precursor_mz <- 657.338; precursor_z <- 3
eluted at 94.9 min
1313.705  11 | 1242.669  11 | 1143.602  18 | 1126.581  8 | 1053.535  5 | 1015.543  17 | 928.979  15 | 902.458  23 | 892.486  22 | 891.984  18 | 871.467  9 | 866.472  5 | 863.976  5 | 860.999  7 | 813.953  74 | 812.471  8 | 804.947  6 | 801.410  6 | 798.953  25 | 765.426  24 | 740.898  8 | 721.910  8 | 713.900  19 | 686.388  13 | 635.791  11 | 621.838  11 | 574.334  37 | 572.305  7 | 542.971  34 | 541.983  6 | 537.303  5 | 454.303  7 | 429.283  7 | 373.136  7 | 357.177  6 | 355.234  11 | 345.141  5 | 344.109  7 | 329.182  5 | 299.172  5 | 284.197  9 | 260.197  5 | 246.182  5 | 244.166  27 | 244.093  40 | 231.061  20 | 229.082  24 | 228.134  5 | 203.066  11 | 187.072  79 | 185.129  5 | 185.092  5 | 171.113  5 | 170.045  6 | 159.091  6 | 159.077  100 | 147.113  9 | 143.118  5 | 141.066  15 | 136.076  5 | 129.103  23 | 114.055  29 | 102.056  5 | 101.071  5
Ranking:
* DAGEGLLAVQITDQEGKPK via the M+1 peak (90%)
Chemical formula: C84H141N23O31
Theoretical neutral mass: 1968.0164 Da
Share of listed intensity explained: 58%
Bond coverage: 14 of 18
Species: Homo sapiens
Order not fixed by the main ion series: D1-A2, G5-L6, Q14-E15, G16-K17
Peak identities: y(1) +K 147.113, y(2) +P 244.166, y(4) +GK 429.283, y(6) +QE 686.388, y(7) +D 801.410, y(8) +T 902.458, y(9) +I 1015.543, y(10) +Q 1143.602, y(10)(2+) 572.305, y(11) +V 1242.669, y(11)(2+) 621.838, y(12) +A 1313.705, y(13)(2+) +L 713.900, y(15)(2+) +GL 798.953, y(17)(2+) +GE 891.984, b(2) +DA 187.072, b(3) +G 244.093, b(4) +E 373.136, y(1)-H2O 129.103, y(3)-NH3 355.234, y(10)-NH3 1126.581, a(2) 159.077, a(4) 345.141, int. GL-CO 143.118, int. GL 171.113, int. LA 185.129, int. VQ 228.134, int. GLL 284.197, int. AVQ 299.172, int. GEGL 357.177, imm(Q) 101.071, imm(E) 102.056, y(17)(2+) iso1 892.486

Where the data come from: organism=Homo sapiens. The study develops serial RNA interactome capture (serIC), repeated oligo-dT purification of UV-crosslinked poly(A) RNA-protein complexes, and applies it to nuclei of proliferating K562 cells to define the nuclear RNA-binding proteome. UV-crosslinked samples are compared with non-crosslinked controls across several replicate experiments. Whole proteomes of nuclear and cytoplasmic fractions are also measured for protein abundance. Experimental condition: strain: K562; material: cytoplasmic fraction; extract: total protein; method: nanoLC-MS/MS Q Exactive Plus, data-dependent. Proteins were subjected to digestion with trypsin. Fragmentation technique: HCD.